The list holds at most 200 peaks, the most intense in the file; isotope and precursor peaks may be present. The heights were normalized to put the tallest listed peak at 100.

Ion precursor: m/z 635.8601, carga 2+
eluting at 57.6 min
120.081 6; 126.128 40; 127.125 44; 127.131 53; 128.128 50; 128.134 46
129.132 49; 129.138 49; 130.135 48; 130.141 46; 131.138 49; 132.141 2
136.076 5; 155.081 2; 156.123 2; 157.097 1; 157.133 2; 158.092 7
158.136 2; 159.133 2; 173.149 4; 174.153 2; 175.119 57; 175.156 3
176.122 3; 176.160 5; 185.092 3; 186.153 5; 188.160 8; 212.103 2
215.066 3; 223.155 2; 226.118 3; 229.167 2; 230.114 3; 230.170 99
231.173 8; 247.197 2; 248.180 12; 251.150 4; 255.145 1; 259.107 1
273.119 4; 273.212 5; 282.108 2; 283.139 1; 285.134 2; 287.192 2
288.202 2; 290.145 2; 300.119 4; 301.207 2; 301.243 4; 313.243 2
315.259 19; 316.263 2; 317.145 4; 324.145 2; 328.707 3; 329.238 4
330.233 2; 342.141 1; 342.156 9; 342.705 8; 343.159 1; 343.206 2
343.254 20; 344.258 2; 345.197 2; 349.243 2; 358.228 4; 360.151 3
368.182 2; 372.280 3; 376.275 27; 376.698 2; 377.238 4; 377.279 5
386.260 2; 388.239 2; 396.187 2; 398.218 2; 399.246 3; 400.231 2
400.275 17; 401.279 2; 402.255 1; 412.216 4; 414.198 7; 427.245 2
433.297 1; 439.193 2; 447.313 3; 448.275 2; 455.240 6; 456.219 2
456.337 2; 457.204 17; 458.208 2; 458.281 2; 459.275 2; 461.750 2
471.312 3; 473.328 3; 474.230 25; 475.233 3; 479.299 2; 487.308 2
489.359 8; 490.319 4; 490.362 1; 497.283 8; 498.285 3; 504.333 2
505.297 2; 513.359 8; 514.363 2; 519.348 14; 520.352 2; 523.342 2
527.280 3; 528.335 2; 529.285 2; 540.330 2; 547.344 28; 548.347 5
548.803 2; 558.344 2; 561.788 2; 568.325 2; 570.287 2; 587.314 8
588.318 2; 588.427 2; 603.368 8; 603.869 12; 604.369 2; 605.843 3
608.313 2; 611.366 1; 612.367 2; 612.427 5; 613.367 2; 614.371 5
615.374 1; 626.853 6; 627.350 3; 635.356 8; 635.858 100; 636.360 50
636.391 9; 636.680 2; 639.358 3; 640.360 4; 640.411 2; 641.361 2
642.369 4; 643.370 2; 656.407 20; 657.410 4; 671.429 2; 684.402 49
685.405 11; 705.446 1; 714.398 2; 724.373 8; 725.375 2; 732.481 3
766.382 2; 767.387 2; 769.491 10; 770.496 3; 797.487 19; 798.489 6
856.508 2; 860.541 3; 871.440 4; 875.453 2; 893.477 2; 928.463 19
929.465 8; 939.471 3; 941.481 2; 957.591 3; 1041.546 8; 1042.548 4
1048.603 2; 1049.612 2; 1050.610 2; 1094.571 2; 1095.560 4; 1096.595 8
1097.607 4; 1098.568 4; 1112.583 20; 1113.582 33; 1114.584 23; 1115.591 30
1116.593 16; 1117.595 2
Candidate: [TMT6plex]-LGFHLPSDR (very strong, 99%)
PTMs: a TMT 6/10/11-plex tag on the N-terminus; Chemical formula: C55[13C]4H92N15[15N]O15; Precursor mass error: +1.9 ppm; Backbone bonds with an ion: 7 of 8
Identified fragments: 175.119: y1, 290.145: y2, 474.230: y4, 587.314: y5, 724.373: y6, 871.440: y7, 928.463: y8, 343.254: b1, 400.275: b2, 547.344: b3, 684.402: b4, 342.705: b4^2, 797.487: b5, 399.246: b5^2, 1096.595: b8, 548.803: b8^2, 158.092: y1-NH3, 273.119: y2-NH3, 360.151: y3-NH3, 456.219: y4-H2O, 457.204: y4-NH3, 570.287: y5-NH3, 315.259: a1, 372.280: a2, 519.348: a3, 656.407: a4, 769.491: a5, 626.853: precursor-H2O^2, 635.858: precursor^2, 157.097: int(PS-CO), 185.092: int(PS), 223.155: int(HL-CO), 251.150: int(HL), 282.108: int(PSD-H2O), 285.134: int(FH), 300.119: int(PSD), 342.156: int(GFH), 398.218: int(FHL), 455.240: int(GFHL), 120.081: immonium F, 230.170: whole tag, 126.128: reporter ion, 127.125: reporter ion, 127.131: reporter ion, 128.128: reporter ion, 128.134: reporter ion, 129.132: reporter ion, 129.138: reporter ion, 130.135: reporter ion, 130.141: reporter ion, 131.138: reporter ion, 132.141: reporter ion isotope, 176.122: y1 isotope, 231.173: whole tag isotope, 316.263: a1 isotope, 343.159: int(GFH) isotope, 343.206: b4^2 isotope, 344.258: b1 isotope, 401.279: b2 isotope, 458.208: y4-NH3 isotope, 475.233: y4 isotope, 520.352: a3 isotope, 548.347: b3 isotope, 588.318: y5 isotope, 627.350: precursor-H2O^2 isotope, 636.360: precursor^2 isotope, 657.410: a4 isotope, 685.405: b4 isotope, 725.375: y6 isotope, 770.496: a5 isotope, 798.489: b5 isotope, 929.465: y8 isotope, 1097.607: b8 isotope

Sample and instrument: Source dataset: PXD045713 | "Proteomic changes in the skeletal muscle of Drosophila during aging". Taxon: Drosophila melanogaster. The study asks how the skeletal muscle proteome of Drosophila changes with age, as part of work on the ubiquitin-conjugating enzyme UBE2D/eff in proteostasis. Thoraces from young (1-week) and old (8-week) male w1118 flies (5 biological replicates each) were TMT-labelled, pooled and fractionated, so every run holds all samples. Sample details: run type: fraction series; strain: w1118; material: thorax (skeletal muscle), male; mixed conditions: age 1 week and 8 weeks; fraction: 6. Proteolytic enzyme: trypsin. The spectra come from Orbitrap Fusion, and fragmentation was by HCD.